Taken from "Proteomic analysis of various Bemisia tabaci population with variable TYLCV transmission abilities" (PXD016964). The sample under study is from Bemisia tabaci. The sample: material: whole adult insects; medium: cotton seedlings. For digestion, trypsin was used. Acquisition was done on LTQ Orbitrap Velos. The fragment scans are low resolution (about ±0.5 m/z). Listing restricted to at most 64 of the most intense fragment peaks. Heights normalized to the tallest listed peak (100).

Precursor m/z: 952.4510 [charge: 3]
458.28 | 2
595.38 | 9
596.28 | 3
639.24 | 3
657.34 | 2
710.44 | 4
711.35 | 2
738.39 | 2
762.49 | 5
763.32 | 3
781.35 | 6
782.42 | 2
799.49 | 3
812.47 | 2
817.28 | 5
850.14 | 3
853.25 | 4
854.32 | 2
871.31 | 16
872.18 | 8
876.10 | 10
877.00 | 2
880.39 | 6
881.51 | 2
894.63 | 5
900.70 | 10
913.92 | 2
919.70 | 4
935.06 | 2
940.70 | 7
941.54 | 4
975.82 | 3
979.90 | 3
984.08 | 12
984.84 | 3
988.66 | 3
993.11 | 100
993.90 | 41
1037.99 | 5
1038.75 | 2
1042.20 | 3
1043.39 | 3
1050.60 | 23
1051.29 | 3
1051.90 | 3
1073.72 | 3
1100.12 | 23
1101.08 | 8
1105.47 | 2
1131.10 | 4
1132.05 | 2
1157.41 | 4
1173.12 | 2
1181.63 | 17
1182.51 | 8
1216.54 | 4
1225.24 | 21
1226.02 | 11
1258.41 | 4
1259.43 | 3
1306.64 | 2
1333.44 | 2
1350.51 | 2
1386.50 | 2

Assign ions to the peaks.
y5+ = 595.38, y6+ = 710.44, y7+ = 781.35, y8+ = 880.39, y10+ = 1157.41, y12+ = 1386.50, y13++ = 762.49, y16++ = 876.10, y18++ = 993.11, y19++ = 1050.60, y20++ = 1100.12, y21++ = 1181.63, y22++ = 1225.24, y23++ = 1306.64, y24+++ = 900.70, b6+ = 657.34, b8+ = 871.31, b10+ = 1105.47, b15++ = 799.49, b18++ = 988.66, b19++ = 1037.99, b21++ = 1131.10, y18-H2O++ = 984.08, b6-H2O+ = 639.24, b7-H2O+ = 738.39, y5+ iso1 = 596.28, y6+ iso1 = 711.35, y7+ iso1 = 782.42, b8+ iso1 = 872.18, y8+ iso1 = 881.51

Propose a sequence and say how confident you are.
VGSYSYVDPHGAVHQTNYVADSLGYR - very high, 99%

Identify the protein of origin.
Cuticle protein (BEMITA_LOCUS7661, A0A9P0ACN5), residues 111 to 136.

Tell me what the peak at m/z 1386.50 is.
What appears at m/z 1386.50 is y12+, namely the last 12 residues (QTNYVADSLGYR), charge 1+.